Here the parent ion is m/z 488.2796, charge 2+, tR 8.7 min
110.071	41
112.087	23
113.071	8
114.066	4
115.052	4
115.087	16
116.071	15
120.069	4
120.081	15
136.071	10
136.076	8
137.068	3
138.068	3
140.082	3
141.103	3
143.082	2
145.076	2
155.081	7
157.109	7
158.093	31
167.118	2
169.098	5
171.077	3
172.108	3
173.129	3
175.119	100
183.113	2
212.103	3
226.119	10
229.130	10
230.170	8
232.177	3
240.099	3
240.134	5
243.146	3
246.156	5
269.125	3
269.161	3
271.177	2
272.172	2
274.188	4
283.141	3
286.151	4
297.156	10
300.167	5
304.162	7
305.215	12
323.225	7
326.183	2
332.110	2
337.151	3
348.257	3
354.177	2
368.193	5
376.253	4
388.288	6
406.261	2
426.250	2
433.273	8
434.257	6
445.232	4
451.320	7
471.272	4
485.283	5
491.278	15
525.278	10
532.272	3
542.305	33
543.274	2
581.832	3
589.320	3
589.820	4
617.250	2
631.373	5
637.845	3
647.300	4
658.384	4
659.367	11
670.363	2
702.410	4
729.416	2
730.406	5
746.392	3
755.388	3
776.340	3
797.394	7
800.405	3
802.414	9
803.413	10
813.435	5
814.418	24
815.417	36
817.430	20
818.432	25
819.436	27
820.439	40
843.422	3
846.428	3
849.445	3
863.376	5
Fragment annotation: 175.12 y1 +R; 246.16 y2 +A; 485.28 y5 +PAA; 243.15 y5++; 542.31 y6 +G; 434.26 b1 +[+304.2071]-E; 491.28 b2 +G; 659.37 b4 +PA; 730.41 b5 +A; 157.11 y1-H2O; 158.09 y1-NH3; 229.13 y2-NH3; 300.17 y3-NH3; 525.28 y6-NH3; 406.26 a1; 631.37 a4; 702.41 a5; 226.12 GPA internal; 240.13 PAA internal; 297.16 GPAA internal; 112.09 immonium R-NH3; 305.22 tag ion
Interpretation: [+304.2071]-EGPAAAR (highly likely)
Elemental formula: C35[13C]7H71N11[15N]2O13
Calculated mass: 974.5470 Da
Mass error: -2.4 ppm
Intensity explained: 37%
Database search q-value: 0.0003
Observed mass: 974.545 Da

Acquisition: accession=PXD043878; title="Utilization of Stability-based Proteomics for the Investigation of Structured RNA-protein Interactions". This sample is of Homo sapiens origin. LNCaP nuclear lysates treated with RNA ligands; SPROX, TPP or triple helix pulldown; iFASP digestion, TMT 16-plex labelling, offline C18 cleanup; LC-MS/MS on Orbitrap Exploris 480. Protease for the digest: trypsin. Measured on Orbitrap Exploris 480 (HCD).